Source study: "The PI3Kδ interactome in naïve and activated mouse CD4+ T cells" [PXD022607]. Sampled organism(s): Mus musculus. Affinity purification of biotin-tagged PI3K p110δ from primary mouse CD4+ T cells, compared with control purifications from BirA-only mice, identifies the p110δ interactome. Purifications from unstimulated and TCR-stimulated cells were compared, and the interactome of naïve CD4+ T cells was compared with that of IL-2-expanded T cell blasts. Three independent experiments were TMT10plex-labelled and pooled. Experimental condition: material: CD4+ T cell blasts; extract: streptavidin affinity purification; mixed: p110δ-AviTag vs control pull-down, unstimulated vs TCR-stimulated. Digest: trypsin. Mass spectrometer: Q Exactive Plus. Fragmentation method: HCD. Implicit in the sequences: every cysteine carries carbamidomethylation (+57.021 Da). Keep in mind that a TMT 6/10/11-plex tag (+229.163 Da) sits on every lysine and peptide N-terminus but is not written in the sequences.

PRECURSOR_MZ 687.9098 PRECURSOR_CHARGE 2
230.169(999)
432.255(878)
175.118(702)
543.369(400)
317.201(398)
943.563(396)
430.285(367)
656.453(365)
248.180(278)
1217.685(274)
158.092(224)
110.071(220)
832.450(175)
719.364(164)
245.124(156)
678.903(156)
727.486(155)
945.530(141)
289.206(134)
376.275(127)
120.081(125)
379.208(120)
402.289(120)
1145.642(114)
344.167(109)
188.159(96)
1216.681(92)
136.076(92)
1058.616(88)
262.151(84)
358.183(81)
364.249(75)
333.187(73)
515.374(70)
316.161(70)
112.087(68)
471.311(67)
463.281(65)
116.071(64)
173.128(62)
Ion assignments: immonium R-17 = 112.087 | y1-17 = 158.092 | y1 = 175.118 | intact tag = 230.169 | y2-17 = 245.124 | y2 = 262.151 | a1 = 289.206 | y3-17 = 316.161 | b1 = 317.201 | y3 = 333.187 | a2 = 402.289 | b2 = 430.285 | y4 = 432.255 | a3 = 515.374 | b3 = 543.369 | b4 = 656.453 | precursor-18(2+) = 678.903 | y7 = 719.364 | b5 = 727.486 | y8 = 832.450 | b7 = 943.563 | y9 = 945.530 | y10 = 1058.616
Candidate sequences:
1. SILLATDVASR 0.99
Formula: C57[13C]4H108N15[15N]O19
Monoisotopic mass: 1373.8081 Da
Mass error: -2.2 ppm
Protein match: Probable ATP-dependent RNA helicase DDX47 (Ddx47, Q9CWX9)
Position in protein: 315-325
Order not fixed by the main ion series: T6-D7